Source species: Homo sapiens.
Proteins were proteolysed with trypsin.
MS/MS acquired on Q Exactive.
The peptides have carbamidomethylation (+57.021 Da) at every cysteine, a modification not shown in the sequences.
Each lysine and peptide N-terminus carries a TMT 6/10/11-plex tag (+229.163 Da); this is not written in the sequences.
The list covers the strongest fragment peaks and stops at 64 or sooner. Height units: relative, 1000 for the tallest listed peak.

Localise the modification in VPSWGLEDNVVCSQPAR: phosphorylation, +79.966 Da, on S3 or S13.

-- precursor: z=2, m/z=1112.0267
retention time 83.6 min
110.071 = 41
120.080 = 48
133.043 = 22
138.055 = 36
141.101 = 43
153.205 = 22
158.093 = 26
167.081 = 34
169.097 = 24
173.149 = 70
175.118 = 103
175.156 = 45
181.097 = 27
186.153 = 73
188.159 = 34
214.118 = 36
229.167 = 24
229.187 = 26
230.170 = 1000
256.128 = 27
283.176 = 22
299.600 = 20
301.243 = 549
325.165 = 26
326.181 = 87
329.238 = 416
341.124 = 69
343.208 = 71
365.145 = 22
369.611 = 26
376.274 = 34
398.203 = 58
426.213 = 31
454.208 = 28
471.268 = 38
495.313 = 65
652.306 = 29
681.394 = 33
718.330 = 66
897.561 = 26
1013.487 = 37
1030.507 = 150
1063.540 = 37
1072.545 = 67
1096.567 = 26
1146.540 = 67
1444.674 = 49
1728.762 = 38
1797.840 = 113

Judged by y6+ at 718.330, y9+ at 1030.507 and y13+ at 1444.674, the fit is to S3 and not to S13. The site turns out to be S3: VPS[Phospho]WGLEDNVVCSQPAR.

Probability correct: 99%
Explained peaks: 133.043 [imm C(cam)] | 141.101 [internal-PA-CO] | 158.093 [y1-NH3+] | 169.097 [internal-PA] | 175.118 [y1+] | 214.118 [internal-NV] | 230.170 [cleaved tag] | 301.243 [a1+] | 326.181 [y3-NH3+] | 329.238 [b1+] | 343.208 [y3+] | 471.268 [y4+] | 495.313 [b3-H3PO4+] | 681.394 [b4-H3PO4+] | 718.330 [y6+] | 1013.487 [y9-NH3+] | 1030.507 [y9+] | 1444.674 [y13+]